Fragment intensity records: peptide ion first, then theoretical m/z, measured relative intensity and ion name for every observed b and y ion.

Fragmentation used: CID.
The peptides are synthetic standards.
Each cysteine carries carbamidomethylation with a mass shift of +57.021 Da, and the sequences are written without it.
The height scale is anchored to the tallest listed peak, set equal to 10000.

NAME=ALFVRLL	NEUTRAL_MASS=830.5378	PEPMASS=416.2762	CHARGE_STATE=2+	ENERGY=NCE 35
m=185.128;h=3201 b2
m=245.186;h=200 y2
m=324.216;h=2600 y5++
m=332.197;h=1200 b3
m=350.729;h=300 b6++
m=380.758;h=300 y6++
m=401.287;h=800 y3
m=431.265;h=500 b4
m=500.355;h=2100 y4
m=587.366;h=200 b5
m=647.424;h=10000 y5
m=700.450;h=500 b6

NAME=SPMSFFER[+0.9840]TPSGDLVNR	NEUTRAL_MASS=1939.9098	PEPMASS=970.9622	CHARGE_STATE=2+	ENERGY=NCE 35
m=289.162;h=200 y2
m=388.230;h=300 y3
m=403.165;h=100 b4
m=501.314;h=900 y4
m=550.233;h=300 b5
m=616.341;h=300 y5
m=673.363;h=600 y6
m=697.301;h=700 b6
m=760.395;h=300 y7
m=813.400;h=200 y14++
m=826.344;h=1300 b7
m=826.885;h=600 b15++
m=857.448;h=10000 y8
m=878.920;h=300 y15++
m=927.446;h=300 y16++
m=958.495;h=5098 y9
m=983.429;h=300 b8
m=1084.477;h=1500 b9
m=1115.580;h=1400 y10
m=1244.623;h=1300 y11
m=1268.562;h=100 b11
m=1391.691;h=1200 y12
m=1440.610;h=300 b13
m=1538.760;h=300 y13
m=1553.694;h=200 b14
m=1625.792;h=300 y14
m=1652.762;h=300 b15
m=1766.805;h=200 b16

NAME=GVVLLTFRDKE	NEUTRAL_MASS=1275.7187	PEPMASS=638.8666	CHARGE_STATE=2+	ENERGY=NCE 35
m=256.166;h=3101 b3
m=276.155;h=1200 y2
m=347.680;h=300 y5++
m=369.250;h=2400 b4
m=391.182;h=700 y3
m=398.203;h=400 y6++
m=443.779;h=300 b8++
m=454.745;h=2000 y7++
m=482.334;h=1899 b5
m=501.293;h=600 b9++
m=511.287;h=4199 y8++
m=547.283;h=5298 y4
m=560.822;h=3999 y9++
m=565.340;h=10000 b10++
m=583.381;h=2200 b6
m=610.356;h=1400 y10++
m=694.352;h=3799 y5
m=730.450;h=700 b7
m=795.400;h=10000 y6
m=886.551;h=2400 b8
m=908.484;h=6699 y7
m=1001.578;h=3000 b9
m=1021.568;h=2600 y8
m=1120.636;h=400 y9
m=1129.673;h=1700 b10

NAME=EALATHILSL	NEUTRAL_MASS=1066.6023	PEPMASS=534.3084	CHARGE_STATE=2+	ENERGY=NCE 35
m=201.087;h=1724 b2
m=219.134;h=9541 y2
m=314.171;h=804 b3
m=332.218;h=1149 y3
m=342.208;h=115 y6++
m=368.703;h=345 b7++
m=377.727;h=460 y7++
m=385.208;h=690 b4
m=425.245;h=1609 b8++
m=434.269;h=1609 y8++
m=445.302;h=1149 y4
m=468.761;h=10000 b9++
m=469.787;h=2874 y9++
m=486.256;h=230 b5
m=582.361;h=1035 y5
m=623.315;h=804 b6
m=683.409;h=2988 y6
m=736.399;h=575 b7
m=754.446;h=2644 y7
m=849.483;h=9312 b8
m=867.530;h=1609 y8
m=936.515;h=1609 b9
m=938.567;h=115 y9